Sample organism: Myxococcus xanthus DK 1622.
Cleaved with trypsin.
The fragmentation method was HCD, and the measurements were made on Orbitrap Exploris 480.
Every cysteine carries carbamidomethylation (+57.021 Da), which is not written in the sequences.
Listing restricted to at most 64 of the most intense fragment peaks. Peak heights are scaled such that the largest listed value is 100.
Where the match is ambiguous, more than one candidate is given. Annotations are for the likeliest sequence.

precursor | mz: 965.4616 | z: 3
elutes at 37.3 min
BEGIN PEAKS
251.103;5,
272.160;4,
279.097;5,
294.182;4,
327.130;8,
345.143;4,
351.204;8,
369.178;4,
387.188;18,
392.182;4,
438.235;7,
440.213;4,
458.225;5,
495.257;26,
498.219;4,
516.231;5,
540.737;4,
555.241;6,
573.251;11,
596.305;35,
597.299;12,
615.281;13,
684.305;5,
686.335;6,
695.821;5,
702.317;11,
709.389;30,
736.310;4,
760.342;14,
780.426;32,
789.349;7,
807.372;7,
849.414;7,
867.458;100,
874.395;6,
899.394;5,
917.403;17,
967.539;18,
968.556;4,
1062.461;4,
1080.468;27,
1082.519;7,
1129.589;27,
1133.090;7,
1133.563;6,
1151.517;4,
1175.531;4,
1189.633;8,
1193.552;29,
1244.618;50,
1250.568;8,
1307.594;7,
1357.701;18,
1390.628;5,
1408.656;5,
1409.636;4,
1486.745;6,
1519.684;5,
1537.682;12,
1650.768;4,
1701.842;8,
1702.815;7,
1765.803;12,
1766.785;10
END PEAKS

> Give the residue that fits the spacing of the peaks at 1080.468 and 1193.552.
Delta = 113.084; match: leucine or isoleucine (L/I) (residue mass 113.084).

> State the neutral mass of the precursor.
By the relation M = (m/z − 1.00728) × 3, M is 2893.363 Da.

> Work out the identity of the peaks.
DY-CO internal 251.103, b3 272.160, DY internal 279.097, y2 294.182, GGTE internal 345.143, y3 351.204, b4-H2O 369.178, b4 387.188, IDY internal 392.182, y4 438.235, y5 495.257, y6 596.305, b6 615.281, b7-H2O 684.305, b7 702.317, y7 709.389, y8 780.426, b8 789.349, y9 867.458, b9-H2O 899.394, b9 917.403, b10-H2O 1062.461, b10 1080.468, y11 1129.589, b11-H2O 1175.531, b11 1193.552, y12 1244.618, b12 1250.568, b13 1307.594, y13 1357.701, b14-H2O 1390.628, b14 1408.656, y14 1486.745, b15-H2O 1519.684, b15 1537.682, b16 1650.768, y17 1701.842, b17 1765.803

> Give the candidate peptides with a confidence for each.
* IASDPMSSQYLGGTEIDYVSAITGSGFK [secure]

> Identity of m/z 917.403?
The annotation at m/z 917.403 is b9, which stands for the first 9 residues (IASDPMSSQ), charge 1+.

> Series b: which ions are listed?
b3, b4, b6, b7, b8, b9, b10, b11, b12, b13, b14, b15, b16 and b17.

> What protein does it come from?
HesB/YadR/YfhF family protein (MXAN_2589, Q1D965), residues 63 to 90.